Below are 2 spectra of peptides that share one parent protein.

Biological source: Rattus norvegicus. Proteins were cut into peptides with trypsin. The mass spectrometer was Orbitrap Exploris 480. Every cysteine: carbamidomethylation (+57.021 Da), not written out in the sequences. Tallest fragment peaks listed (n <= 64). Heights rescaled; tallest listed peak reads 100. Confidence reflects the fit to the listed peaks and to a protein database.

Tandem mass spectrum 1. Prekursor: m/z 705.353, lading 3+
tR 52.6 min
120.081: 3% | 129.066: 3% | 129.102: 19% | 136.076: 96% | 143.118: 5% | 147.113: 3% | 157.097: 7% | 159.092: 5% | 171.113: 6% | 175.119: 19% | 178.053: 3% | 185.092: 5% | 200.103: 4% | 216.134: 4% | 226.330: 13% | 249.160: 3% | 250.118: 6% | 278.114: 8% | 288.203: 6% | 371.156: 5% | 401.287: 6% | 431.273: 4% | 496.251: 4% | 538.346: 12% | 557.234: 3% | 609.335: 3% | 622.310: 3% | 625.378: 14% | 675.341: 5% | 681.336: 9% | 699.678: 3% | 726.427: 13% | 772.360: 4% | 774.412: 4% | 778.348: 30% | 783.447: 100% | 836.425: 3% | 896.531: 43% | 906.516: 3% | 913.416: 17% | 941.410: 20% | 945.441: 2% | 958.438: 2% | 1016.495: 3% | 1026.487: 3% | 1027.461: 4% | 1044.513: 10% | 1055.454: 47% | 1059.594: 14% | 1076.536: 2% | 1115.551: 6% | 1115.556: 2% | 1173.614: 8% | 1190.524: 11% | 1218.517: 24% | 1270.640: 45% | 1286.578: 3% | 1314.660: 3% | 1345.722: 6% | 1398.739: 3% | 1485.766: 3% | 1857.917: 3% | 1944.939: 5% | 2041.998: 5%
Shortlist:
1. AGSRYENYNYLGTSHLLR (very high, 99%)
Assignments:
783.447  y7
136.076  immonium Y
1055.454  b9
896.531  y8
778.348  b7
1218.517  b10
941.410  b8
175.119  y1
913.416  a8
1059.594  y9
625.378  y5
726.427  y6
538.346  y4
1190.524  a10
278.114  NY internal
171.113  LG internal
288.203  y2
250.118  NY-CO internal
401.287  y3
143.118  LG-CO internal
1027.461  a9
129.066  b2
699.678  parent-NH3+++
Probably co-isolated: VGSSMRPSLEAQAVAPSGEWSKPPSGSAVEDQKR/5 at m/z 705.95, with b2 157.097, y3 431.273, y5 675.341, y6 774.412, b10 1044.513, y10 1076.536, b11 1115.551, y12 1270.640, y13 1398.739, y14 1485.766, y17 1857.917, y18 1944.939, y19 2041.998

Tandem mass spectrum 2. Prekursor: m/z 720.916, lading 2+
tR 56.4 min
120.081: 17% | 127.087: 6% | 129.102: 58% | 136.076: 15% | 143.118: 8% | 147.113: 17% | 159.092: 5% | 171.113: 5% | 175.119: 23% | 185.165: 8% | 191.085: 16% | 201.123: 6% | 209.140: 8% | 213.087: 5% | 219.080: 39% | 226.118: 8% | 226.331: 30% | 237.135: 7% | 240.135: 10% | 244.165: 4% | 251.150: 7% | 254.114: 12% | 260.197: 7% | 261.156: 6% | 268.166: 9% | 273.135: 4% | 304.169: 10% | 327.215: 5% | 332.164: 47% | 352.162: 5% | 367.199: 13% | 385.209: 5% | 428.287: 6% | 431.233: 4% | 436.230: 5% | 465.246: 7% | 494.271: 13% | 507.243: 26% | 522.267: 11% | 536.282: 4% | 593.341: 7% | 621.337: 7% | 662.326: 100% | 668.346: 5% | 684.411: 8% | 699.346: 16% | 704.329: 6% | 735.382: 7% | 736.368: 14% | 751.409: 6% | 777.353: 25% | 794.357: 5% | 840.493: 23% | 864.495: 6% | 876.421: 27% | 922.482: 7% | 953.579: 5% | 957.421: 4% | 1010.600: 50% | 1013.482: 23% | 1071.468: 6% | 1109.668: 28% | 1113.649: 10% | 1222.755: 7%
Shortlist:
1. M(+15.99)ALVGLGVSHSILK (very high, 99%)
Assignments:
129.102  y1-H2O
1010.600  y10
332.164  b3
219.080  b2
1109.668  y11
840.493  y8
147.113  y1
191.085  a2
304.169  a3
268.166  b3-CH4SO
684.411  y6
1222.755  y12
260.197  y2
953.579  y9
431.233  b4

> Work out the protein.
Cytochrome b-c1 complex subunit 2, mitochondrial (Uqcrc2, P32551).

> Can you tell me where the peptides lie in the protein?
AGSRYENYNYLGTSHLLR (66-83), MALVGLGVSHSILK (217-230).

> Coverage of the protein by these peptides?
Coverage: 32 of 452 residues, 7%.